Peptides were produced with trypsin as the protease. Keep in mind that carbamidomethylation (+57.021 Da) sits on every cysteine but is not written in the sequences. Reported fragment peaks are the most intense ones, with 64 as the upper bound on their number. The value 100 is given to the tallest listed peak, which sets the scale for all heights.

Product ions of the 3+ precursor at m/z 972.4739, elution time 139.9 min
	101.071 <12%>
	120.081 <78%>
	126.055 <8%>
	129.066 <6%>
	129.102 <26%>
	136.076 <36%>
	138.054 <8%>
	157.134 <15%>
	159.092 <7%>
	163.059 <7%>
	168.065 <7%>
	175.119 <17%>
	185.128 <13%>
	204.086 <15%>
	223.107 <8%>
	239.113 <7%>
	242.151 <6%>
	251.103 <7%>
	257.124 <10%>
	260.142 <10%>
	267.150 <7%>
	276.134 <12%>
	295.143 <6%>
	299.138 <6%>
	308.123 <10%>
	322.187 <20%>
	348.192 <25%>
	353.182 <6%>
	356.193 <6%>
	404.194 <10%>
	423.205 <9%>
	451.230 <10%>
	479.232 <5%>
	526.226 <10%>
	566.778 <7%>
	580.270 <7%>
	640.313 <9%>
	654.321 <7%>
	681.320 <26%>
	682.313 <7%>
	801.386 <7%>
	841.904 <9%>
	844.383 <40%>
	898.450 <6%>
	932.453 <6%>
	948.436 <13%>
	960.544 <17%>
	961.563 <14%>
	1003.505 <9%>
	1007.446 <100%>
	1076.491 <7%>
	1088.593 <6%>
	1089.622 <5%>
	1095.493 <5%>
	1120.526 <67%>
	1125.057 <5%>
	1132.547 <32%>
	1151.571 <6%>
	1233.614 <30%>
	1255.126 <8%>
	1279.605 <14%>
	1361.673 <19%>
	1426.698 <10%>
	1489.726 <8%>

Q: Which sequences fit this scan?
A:
1) ALYMKPNNAEFFQQLIYYTEEFR: near certain

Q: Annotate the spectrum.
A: immonium Q 101.071; immonium F 120.081; immonium Y 136.076; a2 157.134; y1 175.119; b2 185.128; int. QL 242.151; int. QQ 257.124; int. MK 260.142; int. FF-CO 267.150; int. FQ 276.134; int. FF 295.143; y2 322.187; b3 348.192; int. FQQ 404.194; int. YMK 423.205; y3 451.230; b4 479.232; int. PNNAE 526.226; b10++ 566.778; y4 580.270; b11++ 640.313; y5 681.320; b14++ 841.904; y6 844.383; b15++ 898.450; y14-NH3++ 948.436; b9 1003.505; y7 1007.446; y8 1120.526; b10 1132.547; y9 1233.614; b11 1279.605; y10 1361.673; y11 1489.726

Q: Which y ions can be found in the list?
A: y1, y2, y3, y4, y5, y6, y7, y8, y9, y10 and y11.

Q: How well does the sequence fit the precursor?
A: The theoretical value, m/z 972.4739, yields a relative error of 0.0 ppm.

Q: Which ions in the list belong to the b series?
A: b2, b3, b4, b9, b10, b11, b14 and b15.